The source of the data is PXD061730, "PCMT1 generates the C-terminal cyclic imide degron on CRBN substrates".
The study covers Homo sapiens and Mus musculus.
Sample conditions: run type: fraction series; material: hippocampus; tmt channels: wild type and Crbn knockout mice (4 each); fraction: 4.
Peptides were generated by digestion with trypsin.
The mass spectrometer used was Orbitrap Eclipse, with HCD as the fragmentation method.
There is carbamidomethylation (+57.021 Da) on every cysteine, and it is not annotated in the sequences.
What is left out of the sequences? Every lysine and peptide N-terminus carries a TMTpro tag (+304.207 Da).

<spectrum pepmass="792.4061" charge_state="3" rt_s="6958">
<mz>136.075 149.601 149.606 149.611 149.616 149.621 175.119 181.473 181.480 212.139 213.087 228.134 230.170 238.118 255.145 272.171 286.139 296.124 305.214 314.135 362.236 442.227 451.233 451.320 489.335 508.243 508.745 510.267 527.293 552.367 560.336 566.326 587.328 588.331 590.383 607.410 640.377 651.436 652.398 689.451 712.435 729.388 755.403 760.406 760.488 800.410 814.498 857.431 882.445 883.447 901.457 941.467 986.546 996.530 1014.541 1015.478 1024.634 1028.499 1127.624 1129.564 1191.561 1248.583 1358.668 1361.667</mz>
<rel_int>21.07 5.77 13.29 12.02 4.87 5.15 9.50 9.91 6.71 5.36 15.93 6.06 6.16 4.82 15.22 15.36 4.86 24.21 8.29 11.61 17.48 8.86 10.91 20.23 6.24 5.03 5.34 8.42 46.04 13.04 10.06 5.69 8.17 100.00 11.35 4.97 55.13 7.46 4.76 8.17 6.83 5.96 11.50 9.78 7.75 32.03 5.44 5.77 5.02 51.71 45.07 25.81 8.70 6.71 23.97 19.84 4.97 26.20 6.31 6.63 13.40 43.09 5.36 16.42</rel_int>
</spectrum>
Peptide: GPEPDTIIGYSGEDLPSAPR, probability 99%
Chemical formula: C98[13C]7H164N24[15N]2O36
Monoisotopic mass: 2374.1977 Da
Bond coverage: 14 of 19
From protein: Neurofascin (Nfasc, Q810U3)
Location: 810-829
Residues whose order the peaks leave open: P2-E3, P4-D5, G12-E13, P16-A18
Assignments: y_1 = 175.119, y_2 = 272.171, y_5 = 527.293, y_6 = 640.377, y_7 = 755.403, y_9 = 941.467, y_10 = 1028.499, y_11 = 1191.561, y_12 = 1248.583, y_13 = 1361.667, b_1 = 362.236, b_3 = 588.331, b_5 = 800.410, b_6 = 901.457, b_7 = 1014.541, b_8 = 1127.624, y_2-NH3 = 255.145, y_5-NH3 = 510.267, b_6-H2O = 883.447, b_7-H2O = 996.530, a_3 = 560.336, a_7 = 986.546, internal-PD = 213.087, internal-PDT-H2O = 296.124, internal-PDT = 314.135, imm. Y = 136.075, intact tag = 305.214